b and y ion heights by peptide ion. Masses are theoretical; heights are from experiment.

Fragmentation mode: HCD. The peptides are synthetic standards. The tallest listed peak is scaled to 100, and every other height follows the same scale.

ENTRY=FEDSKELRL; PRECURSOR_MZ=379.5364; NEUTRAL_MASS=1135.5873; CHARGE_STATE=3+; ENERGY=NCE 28
mz|RA|annotation
132.102|7|y1
277.118|16|b2
288.203|17|y2
329.716|15|y5^2
373.232|62|y6^2
392.145|13|b3
401.287|43|y3
430.745|42|y7^2
495.267|55|y8^2
530.330|100|y4
658.425|15|y5
745.457|15|y6
860.484|4|y7

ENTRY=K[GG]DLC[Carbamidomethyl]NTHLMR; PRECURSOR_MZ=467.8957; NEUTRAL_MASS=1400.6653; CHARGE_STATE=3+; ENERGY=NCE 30
mz|RA|annotation
175.119|26|y1
278.655|23|y4^2
306.159|30|y2
329.179|11|y5^2
358.172|7|b2
386.200|10|y6^2
419.243|58|y3
466.215|56|y7^2
471.256|5|b3
492.222|4|b7^2
522.758|85|y8^2
556.302|51|y4
580.271|100|y9^2
631.287|4|b4
657.350|20|y5
771.393|40|y6
846.377|2|b6
931.424|25|y7
1044.508|6|y8
1159.535|8|y9

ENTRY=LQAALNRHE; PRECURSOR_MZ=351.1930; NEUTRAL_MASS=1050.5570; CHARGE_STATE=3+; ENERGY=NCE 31
mz|RA|annotation
148.060|22|y1
242.150|16|b2
278.135|8|y4^2
285.119|27|y2
313.187|4|b3
334.677|55|y5^2
370.196|60|y6^2
384.230|10|b7^2
405.714|43|y7^2
441.220|19|y3
469.744|3|y8^2
555.263|100|y4
668.347|74|y5
739.385|54|y6
810.422|13|y7

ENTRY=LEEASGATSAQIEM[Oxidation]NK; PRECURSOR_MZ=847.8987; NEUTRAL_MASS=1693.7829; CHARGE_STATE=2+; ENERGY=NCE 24
mz|RA|annotation
147.113|4|y1
243.134|68|b2
261.156|16|y2
372.177|52|b3
408.191|28|y3
443.214|34|b4
530.246|18|b5
537.234|60|y4
583.280|2|y11^2
587.267|10|b6
626.796|8|y12^2
650.318|34|y5
658.304|30|b7
662.314|8|y13^2
726.835|28|y14^2
759.352|18|b8
778.376|32|y6
791.357|8|y15^2
846.384|8|b9
849.413|38|y7
917.421|8|b10
936.445|68|y8
1037.493|100|y9
1045.480|14|b11
1108.530|34|y10
1158.564|14|b12
1165.552|84|y11
1252.584|78|y12
1287.606|6|b13
1323.621|36|y13
1434.642|6|b14
1452.663|18|y14

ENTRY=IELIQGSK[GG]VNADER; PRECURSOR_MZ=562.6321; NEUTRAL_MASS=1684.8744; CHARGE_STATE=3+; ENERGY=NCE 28
mz|RA|annotation
175.119|6|y1
243.134|100|b2
304.162|43|y2
356.218|42|b3
419.188|11|y3
469.302|6|b4
473.241|7|y7^2
490.226|21|y4
516.757|7|y8^2
545.268|21|y9^2
604.269|67|y5
609.297|34|y10^2
665.839|38|y11^2
703.337|46|y6
722.381|58|y12^2
741.414|4|b7
786.902|30|y13^2
945.475|8|y7
983.552|2|b8
1032.507|9|y8
1089.528|45|y9
1217.587|13|y10

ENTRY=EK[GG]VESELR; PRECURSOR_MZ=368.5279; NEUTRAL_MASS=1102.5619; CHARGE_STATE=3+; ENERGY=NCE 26
mz|RA|annotation
175.119|25|y1
186.598|1|b2^2
252.642|4|y4^2
288.203|62|y2
372.188|15|b2
417.246|28|y3
471.256|10|b3
487.767|2|y7^2
504.278|100|y4
633.320|44|y5
732.389|17|y6

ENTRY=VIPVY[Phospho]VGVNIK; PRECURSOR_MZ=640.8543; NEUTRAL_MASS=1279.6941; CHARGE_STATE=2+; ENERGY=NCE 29
mz|RA|annotation
147.113|2|y1
213.160|3|b2
530.330|2|y5
534.778|100|y9^2
629.398|2|y6
872.428|7|y7
971.496|3|y8
1068.549|14|y9

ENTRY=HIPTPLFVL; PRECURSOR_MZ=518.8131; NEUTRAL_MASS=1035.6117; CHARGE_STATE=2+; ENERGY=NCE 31
mz|RA|annotation
132.102|13|y1
231.170|28|y2
251.150|29|b2
273.655|14|b5^2
330.197|5|b6^2
449.251|21|b4
659.388|100|b6
806.456|96|b7
905.524|11|b8

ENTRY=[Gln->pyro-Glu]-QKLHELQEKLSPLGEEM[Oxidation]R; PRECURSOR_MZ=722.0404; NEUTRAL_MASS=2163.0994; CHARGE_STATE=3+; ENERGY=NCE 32
mz|RA|annotation
175.119|12|y1
240.134|44|b2
322.154|17|y2
353.218|19|b3
424.203|58|y7^2
430.735|8|b7^2
451.197|8|y3
467.719|13|y8^2
490.277|34|b4
495.256|6|b8^2
559.304|41|b9^2
580.240|4|y4
588.308|5|y10^2
615.846|69|b10^2
619.320|33|b5
637.261|61|y5
659.362|66|b11^2
707.888|6|b12^2
732.404|33|b6
750.345|25|y6
764.430|7|b13^2
773.401|10|y13^2
837.922|12|y14^2
847.398|100|y7
860.462|39|b7
906.451|13|y15^2
921.983|8|b16^2
934.430|70|y8
989.505|46|b8
1047.514|28|y9
1117.600|17|b9
1175.609|5|y10
1230.684|7|b10
1317.716|12|b11

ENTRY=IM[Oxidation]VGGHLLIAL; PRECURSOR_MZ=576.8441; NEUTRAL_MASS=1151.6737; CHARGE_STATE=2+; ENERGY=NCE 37
mz|RA|annotation
132.102|37|y1
203.139|39|y2
261.127|41|b2
306.152|68|b6^2
316.223|2|y3
360.195|5|b3
362.694|100|b7^2
419.236|30|b8^2
474.238|3|b5
475.778|2|b9^2
520.302|1|y10^2
611.297|93|b6
724.381|58|b7
793.493|2|y8
837.465|39|b8
892.561|3|y9
950.549|7|b9
1021.586|2|b10
1039.597|1|y10

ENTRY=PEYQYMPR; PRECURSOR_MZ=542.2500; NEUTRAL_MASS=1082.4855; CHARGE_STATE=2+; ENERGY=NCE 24
mz|RA|annotation
227.103|59|b2
272.172|17|y2
390.166|16|b3
403.212|13|y3
429.202|4|y6^2
518.225|10|b4
566.276|33|y4
681.288|6|b5
694.334|28|y5
812.328|5|b6
857.397|100|y6
986.440|35|y7